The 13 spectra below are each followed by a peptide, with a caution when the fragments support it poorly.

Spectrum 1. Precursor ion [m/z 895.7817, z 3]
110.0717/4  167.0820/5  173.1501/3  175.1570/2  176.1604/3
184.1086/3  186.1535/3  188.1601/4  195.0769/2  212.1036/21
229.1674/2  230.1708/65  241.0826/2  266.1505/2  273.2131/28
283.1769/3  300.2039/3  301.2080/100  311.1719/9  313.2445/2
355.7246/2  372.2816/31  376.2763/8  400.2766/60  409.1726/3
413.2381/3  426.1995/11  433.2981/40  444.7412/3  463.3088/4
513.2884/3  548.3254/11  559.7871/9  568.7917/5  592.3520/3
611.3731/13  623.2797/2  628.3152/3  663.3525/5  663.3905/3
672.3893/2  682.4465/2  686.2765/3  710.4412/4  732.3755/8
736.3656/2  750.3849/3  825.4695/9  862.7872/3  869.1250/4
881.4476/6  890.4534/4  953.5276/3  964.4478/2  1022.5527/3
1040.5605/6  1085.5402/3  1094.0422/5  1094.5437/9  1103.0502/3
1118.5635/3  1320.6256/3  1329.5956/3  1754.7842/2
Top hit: no confident match
Observed mass: 2684.323 Da

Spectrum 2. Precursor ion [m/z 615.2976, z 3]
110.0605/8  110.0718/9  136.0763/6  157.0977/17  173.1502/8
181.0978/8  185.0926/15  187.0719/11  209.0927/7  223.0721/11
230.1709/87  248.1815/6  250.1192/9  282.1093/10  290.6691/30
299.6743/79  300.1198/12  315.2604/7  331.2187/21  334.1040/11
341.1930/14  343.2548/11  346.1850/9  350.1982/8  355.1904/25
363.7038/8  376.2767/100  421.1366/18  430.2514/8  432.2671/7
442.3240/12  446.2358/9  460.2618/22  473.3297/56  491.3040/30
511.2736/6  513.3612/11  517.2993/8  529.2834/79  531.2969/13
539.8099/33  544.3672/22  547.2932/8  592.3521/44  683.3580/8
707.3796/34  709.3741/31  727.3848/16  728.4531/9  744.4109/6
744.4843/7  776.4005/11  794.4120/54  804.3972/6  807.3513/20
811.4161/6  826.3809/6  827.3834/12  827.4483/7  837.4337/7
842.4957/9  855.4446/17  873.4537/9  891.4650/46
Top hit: [TMT6plex]-TES[Phospho]PTQPSDTDK[TMT6plex]
ID confidence: 0.90
Other candidates: [TMT6plex]-TESPT[Phospho]QPSDTDK[TMT6plex] [0.10]
The site of the modification is ambiguous.
Cleavages seen: 8 of 11
Observed mass: 1842.871 Da
Labelled peaks, taking the likeliest candidate: y1 at 376.2767, tag ion at 230.1709, b3-H3PO4 at 529.2834, y5 at 794.4120, y6 at 891.4650, y3 at 592.3521, y4 at 707.3796, y2 at 491.3040, b2 at 460.2618, b1 at 331.2187, b5-H2O at 807.3513, b6-H3PO4 at 855.4446, internal PS-CO at 157.0977, b5-H3PO4 at 727.3848, internal PS at 185.0926, internal PSD at 300.1198, y5-H2O at 776.4005, internal PSD-H2O at 282.1093, y6-H2O at 873.4537, y6++ at 446.2358, a2 at 432.2671

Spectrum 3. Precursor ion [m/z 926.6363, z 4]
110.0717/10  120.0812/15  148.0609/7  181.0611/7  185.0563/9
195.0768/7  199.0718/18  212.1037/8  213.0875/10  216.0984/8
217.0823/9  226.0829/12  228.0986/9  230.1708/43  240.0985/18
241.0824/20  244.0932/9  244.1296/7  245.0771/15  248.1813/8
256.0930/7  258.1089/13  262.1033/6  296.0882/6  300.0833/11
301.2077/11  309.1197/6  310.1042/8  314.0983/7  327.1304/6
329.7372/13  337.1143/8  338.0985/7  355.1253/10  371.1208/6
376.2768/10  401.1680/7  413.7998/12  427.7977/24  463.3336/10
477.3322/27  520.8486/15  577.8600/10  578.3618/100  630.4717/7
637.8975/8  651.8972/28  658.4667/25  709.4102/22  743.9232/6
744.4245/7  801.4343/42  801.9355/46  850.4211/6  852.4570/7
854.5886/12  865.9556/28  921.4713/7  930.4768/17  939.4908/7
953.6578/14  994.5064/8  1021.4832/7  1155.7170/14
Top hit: [TMT6plex]-AK[TMT6plex]PVVSDFDS[Phospho]DEEQEENEQSEAS[Phospho]GTDNE
ID confidence: 0.40
Other candidates: [TMT6plex]-AK[TMT6plex]PVVSDFDS[Phospho]DEEQEENEQS[Phospho]EASGTDNE [0.40]; [TMT6plex]-AK[TMT6plex]PVVSDFDS[Phospho]DEEQEENEQSEASGT[Phospho]DNE [0.20]
The site of the modification is ambiguous.
Observed mass: 3702.516 Da
Labelled peaks, taking the likeliest candidate: b7++ at 578.3618, b11-H3PO4++ iso1 at 801.9355, tag ion at 230.1708, b11-H3PO4++ at 801.4343, b8++ at 651.8972, b12-H3PO4++ at 865.9556, b5++ at 477.3322, b2 at 658.4667, b4++ at 427.7977, b9++ at 709.4102, internal EQ-H2O at 240.0985, internal SE-H2O at 199.0718, b13-H3PO4++ at 930.4768, b6++ at 520.8486, imm F at 120.0812, y2-NH3 at 245.0771, b5 at 953.6578, b7 at 1155.7170, internal EQ at 258.1089, b2++ at 329.7372, b4 at 854.5886, b1 at 301.2077, y2-H2O at 244.0932, internal SE at 217.0823, internal QS at 216.0984, b14-H3PO4++ at 994.5064, y1 at 148.0609, b10-H3PO4++ iso1 at 744.4245, a2 at 630.4717, b11++ at 850.4211, b10-H3PO4++ at 743.9232, y2 at 262.1033

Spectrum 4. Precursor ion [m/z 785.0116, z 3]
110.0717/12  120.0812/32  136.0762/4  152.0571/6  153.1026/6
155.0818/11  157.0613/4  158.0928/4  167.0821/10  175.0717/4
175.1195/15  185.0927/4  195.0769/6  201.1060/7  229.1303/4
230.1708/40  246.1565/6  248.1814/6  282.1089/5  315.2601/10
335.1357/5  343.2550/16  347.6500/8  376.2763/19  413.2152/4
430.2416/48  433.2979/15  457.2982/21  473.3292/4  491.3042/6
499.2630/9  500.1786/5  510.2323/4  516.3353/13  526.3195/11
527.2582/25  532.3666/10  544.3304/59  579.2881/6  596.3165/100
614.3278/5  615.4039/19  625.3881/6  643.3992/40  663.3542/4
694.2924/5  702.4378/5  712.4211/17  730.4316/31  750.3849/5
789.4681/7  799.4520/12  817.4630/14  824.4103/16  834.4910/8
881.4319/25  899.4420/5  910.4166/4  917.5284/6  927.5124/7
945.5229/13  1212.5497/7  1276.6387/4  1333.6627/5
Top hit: [TMT6plex]-INSVSSQFS[Phospho]DGPMPS[Phospho]PSAR
ID confidence: 0.99
Cleavages seen: 11 of 18
Observed mass: 2352.013 Da
Labelled peaks: y6-H3PO4 at 596.3165, b3 at 544.3304, y4 at 430.2416, tag ion at 230.1708, b4 at 643.3992, imm F at 120.0812, b5 at 730.4316, y9-H3PO4 at 881.4319, b2 at 457.2982, a4 at 615.4039, b5-H2O at 712.4211, y8-H3PO4 at 824.4103, b1 at 343.2550, y1 at 175.1195, b6 at 817.4630, b7 at 945.5229, a3 at 516.3353, b6-H2O at 799.4520, b3-H2O at 526.3195, internal GP at 155.0818, internal PS-H2O at 167.0821, a1 at 315.2601, y5-H3PO4 at 499.2630, y6++ at 347.6500, b7-H2O at 927.5124, a6 at 789.4681, b4-H2O at 625.3881, a7 at 917.5284, y2 at 246.1565, y6 at 694.2924, a5 at 702.4378, b11-H3PO4 at 1333.6627, b10-H3PO4 at 1276.6387, y2-NH3 at 229.1303, y4-NH3 at 413.2152, internal PS at 185.0927, internal SS-H2O at 157.0613, y1-NH3 at 158.0928, internal SS at 175.0717

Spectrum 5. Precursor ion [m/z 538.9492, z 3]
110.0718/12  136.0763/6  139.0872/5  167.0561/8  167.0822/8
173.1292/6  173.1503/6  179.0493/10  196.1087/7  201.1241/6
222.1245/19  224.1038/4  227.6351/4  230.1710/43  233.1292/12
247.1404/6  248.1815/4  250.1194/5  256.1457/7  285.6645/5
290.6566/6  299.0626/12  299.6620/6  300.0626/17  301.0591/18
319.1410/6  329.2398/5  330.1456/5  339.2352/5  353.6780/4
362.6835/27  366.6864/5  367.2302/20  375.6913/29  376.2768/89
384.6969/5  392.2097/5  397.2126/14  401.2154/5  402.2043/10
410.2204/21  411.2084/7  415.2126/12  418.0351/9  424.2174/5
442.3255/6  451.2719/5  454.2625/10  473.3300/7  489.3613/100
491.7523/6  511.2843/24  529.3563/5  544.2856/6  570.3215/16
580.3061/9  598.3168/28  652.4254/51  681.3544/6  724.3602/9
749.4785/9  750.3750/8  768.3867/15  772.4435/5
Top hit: [TMT6plex]-HSGSTS[Phospho]PYLK[TMT6plex]
ID confidence: 0.85
Other candidates: [TMT6plex]-HSGST[Phospho]SPYLK[TMT6plex] [0.10]
The site of the modification is ambiguous.
Cleavages seen: 8 of 9
Observed mass: 1613.826 Da
Labelled peaks, taking the likeliest candidate: y2 at 489.3613, y1 at 376.2768, y3 at 652.4254, tag ion at 230.1710, b4 at 598.3168, b3 at 511.2843, b1 at 367.2302, a4 at 570.3215, b6-H3PO4 at 768.3867, imm H at 110.0718, b2 at 454.2625, b4-H2O at 580.3061, y4 at 749.4785, b3++ at 256.1457, b4++ at 299.6620, b4-H2O++ at 290.6566, b3-H2O++ at 247.1404, b5-H2O at 681.3544, imm Y at 136.0763, a1 at 339.2352, b6-H3PO4++ at 384.6969, b2++ at 227.6351

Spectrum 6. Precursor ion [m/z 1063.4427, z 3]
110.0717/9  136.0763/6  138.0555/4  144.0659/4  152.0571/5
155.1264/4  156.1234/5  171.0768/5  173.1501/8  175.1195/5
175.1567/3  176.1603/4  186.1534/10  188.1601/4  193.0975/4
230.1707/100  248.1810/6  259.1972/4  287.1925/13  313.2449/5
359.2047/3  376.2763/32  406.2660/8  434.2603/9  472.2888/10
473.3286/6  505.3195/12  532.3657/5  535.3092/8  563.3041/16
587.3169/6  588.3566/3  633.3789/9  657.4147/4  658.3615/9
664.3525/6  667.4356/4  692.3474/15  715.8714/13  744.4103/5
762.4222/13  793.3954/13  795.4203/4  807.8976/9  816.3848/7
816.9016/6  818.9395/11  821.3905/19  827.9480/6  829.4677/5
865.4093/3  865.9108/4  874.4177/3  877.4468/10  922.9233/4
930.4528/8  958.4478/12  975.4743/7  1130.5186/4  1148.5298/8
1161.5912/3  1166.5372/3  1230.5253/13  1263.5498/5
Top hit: [TMT6plex]-GFEEEHK[TMT6plex]DS[Phospho]DDDSS[Phospho]DDEQEK[TMT6plex]
ID confidence: 0.60
Other candidates: [TMT6plex]-GFEEEHK[TMT6plex]DS[Phospho]DDDS[Phospho]SDDEQEK[TMT6plex] [0.40]
The site of the modification is ambiguous.
Observed mass: 3187.306 Da
Labelled peaks, taking the likeliest candidate: tag ion at 230.1707, y1 at 376.2763, b5 at 821.3905, b3 at 563.3041, b4 at 692.3474, b8++ at 715.8714, a5 at 793.3954, y4 at 762.4222, b1 at 287.1925, y2 at 505.3195, b6 at 958.4478, y5 at 877.4468, b7++ at 658.3615, b10-H3PO4++ at 807.8976, imm H at 110.0717, b2 at 434.2603, y3 at 633.3789, a6 at 930.4528, a2 at 406.2660, y8-H3PO4 at 1148.5298, a3 at 535.3092, a4 at 664.3525, y9-H3PO4 at 1263.5498, y4-H2O at 744.4103, b12-H3PO4++ at 922.9233, b11-H3PO4++ iso1 at 865.9108, a1 at 259.1972, b11-H3PO4++ at 865.4093

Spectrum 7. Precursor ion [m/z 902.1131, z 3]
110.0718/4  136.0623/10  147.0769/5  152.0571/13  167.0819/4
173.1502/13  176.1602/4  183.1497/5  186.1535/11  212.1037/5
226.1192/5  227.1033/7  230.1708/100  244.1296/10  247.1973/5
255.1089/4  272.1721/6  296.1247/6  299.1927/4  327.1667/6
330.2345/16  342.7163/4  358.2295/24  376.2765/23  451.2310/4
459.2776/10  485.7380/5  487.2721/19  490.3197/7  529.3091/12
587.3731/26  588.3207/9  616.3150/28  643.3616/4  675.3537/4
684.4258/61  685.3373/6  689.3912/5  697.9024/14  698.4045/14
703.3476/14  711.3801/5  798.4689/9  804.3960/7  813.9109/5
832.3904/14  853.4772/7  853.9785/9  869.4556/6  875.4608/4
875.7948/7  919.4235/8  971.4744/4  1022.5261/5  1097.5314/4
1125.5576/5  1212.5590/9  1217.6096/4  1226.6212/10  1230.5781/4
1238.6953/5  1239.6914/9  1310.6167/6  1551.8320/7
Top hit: [TMT6plex]-QEESES[Phospho]PVDRPLTENPPNK[TMT6plex]
ID confidence: 0.98
Cleavages seen: 13 of 18
Observed mass: 2703.317 Da
Labelled peaks: tag ion at 230.1708, y4 at 684.4258, b3 at 616.3150, y3 at 587.3731, b1 at 358.2295, y1 at 376.2765, b2 at 487.2721, a1 at 330.2345, y10++ iso1 at 698.4045, y10++ at 697.9024, b4 at 703.3476, b5 at 832.3904, a2 at 459.2776, b9-H3PO4 at 1212.5590, y13++ iso1 at 853.9785, a3 at 588.3207, y5 at 798.4689, y13++ at 853.4772, y2 at 490.3197, a5 at 804.3960, prec-H3PO4+++ at 869.4556, b4-H2O at 685.3373, y9 at 1238.6953, y10-NH3++ at 689.3912, internal NP at 212.1037, a4 at 675.3537, y4++ at 342.7163, b8-H3PO4 at 1097.5314

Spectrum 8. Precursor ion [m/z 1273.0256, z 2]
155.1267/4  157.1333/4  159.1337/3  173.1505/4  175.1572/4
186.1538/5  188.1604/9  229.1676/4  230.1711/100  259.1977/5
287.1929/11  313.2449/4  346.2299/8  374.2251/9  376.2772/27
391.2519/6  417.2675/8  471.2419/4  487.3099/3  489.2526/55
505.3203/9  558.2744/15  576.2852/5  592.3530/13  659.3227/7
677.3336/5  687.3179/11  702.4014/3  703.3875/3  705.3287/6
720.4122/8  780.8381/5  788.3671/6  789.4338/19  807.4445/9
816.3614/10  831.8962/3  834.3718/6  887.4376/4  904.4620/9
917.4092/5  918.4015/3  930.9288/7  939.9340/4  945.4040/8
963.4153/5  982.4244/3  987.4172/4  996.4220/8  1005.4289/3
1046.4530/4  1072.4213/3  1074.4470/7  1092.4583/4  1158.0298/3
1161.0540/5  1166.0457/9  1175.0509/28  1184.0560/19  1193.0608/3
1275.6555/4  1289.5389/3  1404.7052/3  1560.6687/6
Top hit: [TMT6plex]-GSDSEEEET[Phospho]NRDS[Phospho]QSEK[TMT6plex]
ID confidence: 0.98
Cleavages seen: 12 of 16
Observed mass: 2544.037 Da
Labelled peaks: tag ion at 230.1711, b3 at 489.2526, y1 at 376.2772, y5-H3PO4 at 789.4338, b4-H2O at 558.2744, y3 at 592.3530, b5-H2O at 687.3179, b1 at 287.1929, b6-H2O at 816.3614, y2 at 505.3203, b2 at 374.2251, y6-H3PO4 at 904.4620, b7-H2O at 945.4040, y4 at 720.4122, a2 at 346.2299, b8-H2O at 1074.4470, b6 at 834.3718, b5 at 705.3287, b12-H3PO4 at 1560.6687, b12-H3PO4++ at 780.8381, a1 at 259.1977, b7 at 963.4153, b4 at 576.2852, a5 at 677.3336, b3-H2O at 471.2419, b8 at 1092.4583, y2-H2O at 487.3099, y4-NH3 at 703.3875, b10-H3PO4 at 1289.5389, y4-H2O at 702.4014

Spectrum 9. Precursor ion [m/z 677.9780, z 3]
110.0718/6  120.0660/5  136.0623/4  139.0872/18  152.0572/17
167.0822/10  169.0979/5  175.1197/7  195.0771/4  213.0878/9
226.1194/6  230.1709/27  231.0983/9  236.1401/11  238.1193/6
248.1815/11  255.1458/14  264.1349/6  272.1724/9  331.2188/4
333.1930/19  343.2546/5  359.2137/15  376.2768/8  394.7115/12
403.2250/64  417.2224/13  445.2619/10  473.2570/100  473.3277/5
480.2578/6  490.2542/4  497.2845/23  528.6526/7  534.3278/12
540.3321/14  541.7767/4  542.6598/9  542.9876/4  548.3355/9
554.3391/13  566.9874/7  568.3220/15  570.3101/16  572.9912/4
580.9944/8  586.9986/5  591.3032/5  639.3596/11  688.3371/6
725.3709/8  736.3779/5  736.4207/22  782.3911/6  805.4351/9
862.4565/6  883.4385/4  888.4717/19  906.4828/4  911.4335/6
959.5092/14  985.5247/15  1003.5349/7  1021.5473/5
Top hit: [TMT6plex]-ENPPS[Phospho]PPTS[Phospho]PAAPQPR
ID confidence: 0.95
Cleavages seen: 8 of 15
Observed mass: 2030.912 Da
Labelled peaks: b2 at 473.2570, y8-H3PO4++ at 403.2250, tag ion at 230.1709, y4 at 497.2845, b3 at 570.3101, b1 at 359.2137, y5 at 568.3220, y2-NH3 at 255.1458, y6 at 639.3596, a2 at 445.2619, y2 at 272.1724, y8-H3PO4 at 805.4351, y10-H3PO4 at 1003.5349, y1 at 175.1197, y4-NH3 at 480.2578, internal PQ at 226.1194, internal PA at 169.0979, b5-H3PO4 at 736.3779, a1 at 331.2188, y9-H3PO4 at 906.4828

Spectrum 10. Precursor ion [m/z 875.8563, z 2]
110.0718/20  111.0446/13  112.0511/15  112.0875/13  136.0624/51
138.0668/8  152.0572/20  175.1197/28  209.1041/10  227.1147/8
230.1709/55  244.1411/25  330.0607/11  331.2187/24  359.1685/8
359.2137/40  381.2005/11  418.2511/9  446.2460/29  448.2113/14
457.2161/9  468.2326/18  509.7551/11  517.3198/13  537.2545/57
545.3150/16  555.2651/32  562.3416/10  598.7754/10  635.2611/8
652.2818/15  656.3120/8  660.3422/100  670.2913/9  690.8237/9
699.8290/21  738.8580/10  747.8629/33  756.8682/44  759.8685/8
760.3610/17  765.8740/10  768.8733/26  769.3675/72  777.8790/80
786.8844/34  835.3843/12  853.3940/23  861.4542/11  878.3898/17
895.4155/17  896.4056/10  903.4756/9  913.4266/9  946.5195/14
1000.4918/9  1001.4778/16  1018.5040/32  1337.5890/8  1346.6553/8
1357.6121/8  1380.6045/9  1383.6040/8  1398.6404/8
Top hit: [TMT6plex]-ESVDSRDS[Phospho]SHS[Phospho]R
ID confidence: 0.85
Other candidates: [TMT6plex]-ESVDSRDSS[Phospho]HS[Phospho]R [0.05]
The site of the modification is ambiguous.
Cleavages seen: 7 of 11
Observed mass: 1749.698 Da
Labelled peaks, taking the likeliest candidate: b4 at 660.3422, tag ion at 230.1709, b1 at 359.2137, b7 at 1018.5040, b2 at 446.2460, y1 at 175.1197, y2-H3PO4 at 244.1411, a1 at 331.2187, imm H at 110.0718, y4-H3PO4 at 468.2326, b7-NH3 at 1001.4778, b3 at 545.3150, imm R-NH3 at 112.0875, a3 at 517.3198, y3-H3PO4 at 381.2005, b7++ at 509.7551, b6 at 903.4756, a2 at 418.2511, b7-H2O at 1000.4918, internal DSR at 359.1685, b10-H3PO4++ at 656.3120

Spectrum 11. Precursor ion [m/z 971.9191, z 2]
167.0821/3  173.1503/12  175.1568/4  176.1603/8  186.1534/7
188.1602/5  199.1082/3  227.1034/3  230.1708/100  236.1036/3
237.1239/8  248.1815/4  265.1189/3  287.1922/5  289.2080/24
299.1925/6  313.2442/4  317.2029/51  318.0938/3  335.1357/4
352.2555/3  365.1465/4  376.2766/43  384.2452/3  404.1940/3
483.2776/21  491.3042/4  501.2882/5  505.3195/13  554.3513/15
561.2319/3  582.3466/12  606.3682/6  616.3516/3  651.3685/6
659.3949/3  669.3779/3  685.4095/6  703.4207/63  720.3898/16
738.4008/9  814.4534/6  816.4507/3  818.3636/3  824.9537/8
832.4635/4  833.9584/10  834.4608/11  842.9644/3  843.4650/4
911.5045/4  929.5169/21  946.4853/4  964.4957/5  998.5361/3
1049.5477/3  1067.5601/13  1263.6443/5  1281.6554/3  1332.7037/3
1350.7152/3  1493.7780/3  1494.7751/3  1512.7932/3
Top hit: [TMT6plex]-SPS[Phospho]VS[Phospho]S[Phospho]PEPTEK[TMT6plex]
ID confidence: 0.90
Other candidates: [TMT6plex]-S[Phospho]PSVS[Phospho]S[Phospho]PEPTEK[TMT6plex] [0.05]
The site of the modification is ambiguous.
Cleavages seen: 7 of 11
Observed mass: 1941.824 Da
Labelled peaks, taking the likeliest candidate: tag ion at 230.1708, y4 at 703.4207, b1 at 317.2029, y1 at 376.2766, a1 at 289.2080, y6 at 929.5169, b3-H3PO4 at 483.2776, y2 at 505.3195, b4-H3PO4 at 582.3466, y4-H2O at 685.4095, y5-H2O at 814.4534, y3 at 606.3682, y5 at 832.4635, y6-H2O at 911.5045, y7-H3PO4 at 998.5361, internal PT at 199.1082, internal PE at 227.1034

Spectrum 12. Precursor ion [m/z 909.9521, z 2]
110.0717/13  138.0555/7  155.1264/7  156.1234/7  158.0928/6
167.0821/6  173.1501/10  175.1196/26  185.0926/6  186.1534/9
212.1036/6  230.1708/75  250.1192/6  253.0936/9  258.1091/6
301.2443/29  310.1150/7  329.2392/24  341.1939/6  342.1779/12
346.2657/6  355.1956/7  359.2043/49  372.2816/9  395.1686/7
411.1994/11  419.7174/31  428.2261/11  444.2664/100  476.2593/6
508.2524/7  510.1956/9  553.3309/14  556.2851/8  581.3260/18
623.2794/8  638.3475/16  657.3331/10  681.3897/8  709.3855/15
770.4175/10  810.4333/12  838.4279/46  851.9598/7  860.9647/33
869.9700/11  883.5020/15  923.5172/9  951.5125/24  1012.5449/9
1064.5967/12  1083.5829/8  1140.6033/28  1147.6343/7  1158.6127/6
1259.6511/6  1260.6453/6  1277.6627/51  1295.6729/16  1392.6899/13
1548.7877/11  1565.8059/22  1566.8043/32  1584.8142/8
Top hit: [TMT6plex]-VDHGAEIITQS[Phospho]PSR
ID confidence: 0.99
Cleavages seen: 10 of 13
Observed mass: 1817.890 Da
Labelled peaks: b2 at 444.2664, tag ion at 230.1708, y12-H3PO4 at 1277.6627, y3 at 359.2043, b6 at 838.4279, prec-H3PO4++ at 860.9647, a1 at 301.2443, y11-H3PO4 at 1140.6033, y1 at 175.1196, b1 at 329.2392, b7 at 951.5125, b3 at 581.3260, b4 at 638.3475, y8-H3PO4 at 883.5020, b5 at 709.3855, a3 at 553.3309, imm H at 110.0717, y13-H3PO4 at 1392.6899, a6 at 810.4333, b8 at 1064.5967, y3-NH3 at 342.1779, y4-H3PO4 at 428.2261, y6-H3PO4 at 657.3331, y7-H3PO4 at 770.4175, internal DH at 253.0936, a7 at 923.5172, internal ITQS[Phospho] at 510.1956, y9-H3PO4 at 1012.5449, a5 at 681.3897, y5-H3PO4 at 556.2851, y10-H3PO4 at 1083.5829, internal HGAE at 395.1686, b9-H2O at 1147.6343, internal DHG at 310.1150, y3-H2O at 341.1939, b7++ at 476.2593, y1-NH3 at 158.0928, internal PS at 185.0926, internal PS-H2O at 167.0821, internal GAE at 258.1091

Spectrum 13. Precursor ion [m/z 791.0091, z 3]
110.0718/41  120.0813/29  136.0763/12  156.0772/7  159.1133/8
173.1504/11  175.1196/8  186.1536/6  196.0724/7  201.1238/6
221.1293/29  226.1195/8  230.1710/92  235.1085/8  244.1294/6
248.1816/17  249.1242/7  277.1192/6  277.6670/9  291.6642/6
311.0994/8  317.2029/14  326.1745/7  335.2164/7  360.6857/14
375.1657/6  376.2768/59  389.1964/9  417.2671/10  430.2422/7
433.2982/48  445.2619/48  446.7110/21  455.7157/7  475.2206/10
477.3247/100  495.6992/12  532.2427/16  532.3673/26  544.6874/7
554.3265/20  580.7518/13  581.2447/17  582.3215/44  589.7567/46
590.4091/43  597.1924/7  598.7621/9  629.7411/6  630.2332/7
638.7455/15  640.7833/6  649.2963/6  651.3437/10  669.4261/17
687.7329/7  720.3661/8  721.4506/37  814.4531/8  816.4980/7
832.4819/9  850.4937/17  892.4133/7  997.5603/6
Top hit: no peptide assigned
Observed mass: 2370.005 Da

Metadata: organism=Mus musculus. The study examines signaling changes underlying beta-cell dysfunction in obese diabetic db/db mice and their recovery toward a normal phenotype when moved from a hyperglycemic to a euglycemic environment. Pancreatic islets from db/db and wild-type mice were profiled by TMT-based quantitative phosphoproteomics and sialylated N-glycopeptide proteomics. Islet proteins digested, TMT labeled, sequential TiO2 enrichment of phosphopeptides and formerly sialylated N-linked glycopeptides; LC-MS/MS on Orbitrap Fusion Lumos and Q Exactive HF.